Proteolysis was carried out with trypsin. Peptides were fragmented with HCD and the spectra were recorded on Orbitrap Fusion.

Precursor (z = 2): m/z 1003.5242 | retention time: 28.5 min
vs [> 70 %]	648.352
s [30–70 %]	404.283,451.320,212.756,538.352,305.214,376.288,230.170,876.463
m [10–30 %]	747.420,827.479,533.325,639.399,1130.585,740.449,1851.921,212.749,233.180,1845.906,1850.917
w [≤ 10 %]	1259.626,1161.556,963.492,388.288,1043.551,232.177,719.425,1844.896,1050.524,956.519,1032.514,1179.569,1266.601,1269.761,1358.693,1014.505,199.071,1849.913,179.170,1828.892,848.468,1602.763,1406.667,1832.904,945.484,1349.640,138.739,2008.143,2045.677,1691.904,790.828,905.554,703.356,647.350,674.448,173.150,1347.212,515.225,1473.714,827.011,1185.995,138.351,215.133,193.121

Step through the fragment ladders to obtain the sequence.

A neutral mass of 2005.034 Da follows from the precursor at m/z 1003.5242 with charge 2+.

For the y series, read from the C-terminus and start from water plus a proton (19.018):
y1 451.320: +432.302 = K(+304.21)
y2 538.352: +87.032 = S
y3 639.399: +101.047 = T
y4 740.449: +101.050 = T
y5 827.479: +87.030 = S
y6 956.519: +129.040 = E
y7 1043.551: +87.032 = S
y8 1130.585: +87.034 = S
y9 1259.626: +129.041 = E
y10 1358.693: +99.067 = V
y11 1473.714: +115.021 = D
y12 1602.763: +129.049 = E
Difference between MH+ and the last y ion: 403.28 = V with the terminal +304.21

The b ions, taken from the N-terminus, build up from a proton (1.007):
b1 404.283: +403.276 = V with the terminal +304.21
b2 533.325: +129.042 = E
b3 648.352: +115.027 = D
b4 747.420: +99.068 = V
b5 876.463: +129.043 = E
b6 963.492: +87.029 = S
b7 1050.524: +87.032 = S
b8 1179.569: +129.045 = E
b9 1266.601: +87.032 = S

We match the spectrum to [TMTpro]-VEDVESSESTTSK[TMTpro], calculated mass 2005.035 Da.

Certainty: high, 99%
Matched peaks: 305.214 = cleaved tag, 376.288 = a_1, 404.283 = b_1, 451.320 = y_1, 533.325 = b_2, 538.352 = y_2, 639.399 = y_3, 648.352 = b_3, 719.425 = a_4, 740.449 = y_4, 747.420 = b_4, 827.479 = y_5, 848.468 = a_5, 876.463 = b_5, 945.484 = b_6-H2O, 956.519 = y_6, 963.492 = b_6, 1032.514 = b_7-H2O, 1043.551 = y_7, 1050.524 = b_7, 1130.585 = y_8, 1161.556 = b_8-H2O, 1179.569 = b_8, 1259.626 = y_9, 1266.601 = b_9, 1349.640 = b_10-H2O, 1358.693 = y_10, 1473.714 = y_11, 1602.763 = y_12